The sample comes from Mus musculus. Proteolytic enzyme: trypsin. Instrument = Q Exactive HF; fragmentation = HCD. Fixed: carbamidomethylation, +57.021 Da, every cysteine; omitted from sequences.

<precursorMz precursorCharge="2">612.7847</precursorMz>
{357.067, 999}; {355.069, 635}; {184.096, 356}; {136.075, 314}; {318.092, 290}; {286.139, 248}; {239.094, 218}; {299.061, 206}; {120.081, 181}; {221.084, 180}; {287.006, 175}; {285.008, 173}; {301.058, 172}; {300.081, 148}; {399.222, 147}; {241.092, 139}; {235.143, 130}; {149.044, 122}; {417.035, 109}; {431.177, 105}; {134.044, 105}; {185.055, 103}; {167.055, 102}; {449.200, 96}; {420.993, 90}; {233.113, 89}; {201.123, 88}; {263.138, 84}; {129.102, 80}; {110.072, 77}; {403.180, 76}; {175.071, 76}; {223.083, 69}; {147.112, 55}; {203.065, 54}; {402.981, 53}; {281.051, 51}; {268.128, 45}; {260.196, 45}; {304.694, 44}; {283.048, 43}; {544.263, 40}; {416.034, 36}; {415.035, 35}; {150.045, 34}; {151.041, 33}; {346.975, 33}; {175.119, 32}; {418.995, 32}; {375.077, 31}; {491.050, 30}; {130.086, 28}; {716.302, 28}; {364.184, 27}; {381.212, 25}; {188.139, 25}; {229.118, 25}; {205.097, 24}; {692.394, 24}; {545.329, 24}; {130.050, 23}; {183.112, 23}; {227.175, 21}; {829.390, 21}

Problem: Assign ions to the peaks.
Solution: y1 at 134.04 | Imm-Y at 136.08 | a2 at 175.07 | b2-18 at 185.06 | b2 at 203.07 | y2 at 233.11 | b3-18 at 300.08 | b3 at 318.09 | a4 at 403.18 | b4 at 431.18 | b5 at 544.26 | b7 at 829.39

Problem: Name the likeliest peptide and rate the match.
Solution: {"DSDILGK(+100.02)YVD": 0.99}

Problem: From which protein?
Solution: 10 kDa heat shock protein, mitochondrial (Hspe1, Q64433), residues 93 to 102.

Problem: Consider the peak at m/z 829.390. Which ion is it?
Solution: You are looking at b7 at m/z 829.390, which corresponds to the first 7 residues (DSDILGK), charge 1+.

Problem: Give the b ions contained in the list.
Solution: b2, b3, b4, b5 and b7.

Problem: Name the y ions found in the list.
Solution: y1 and y2.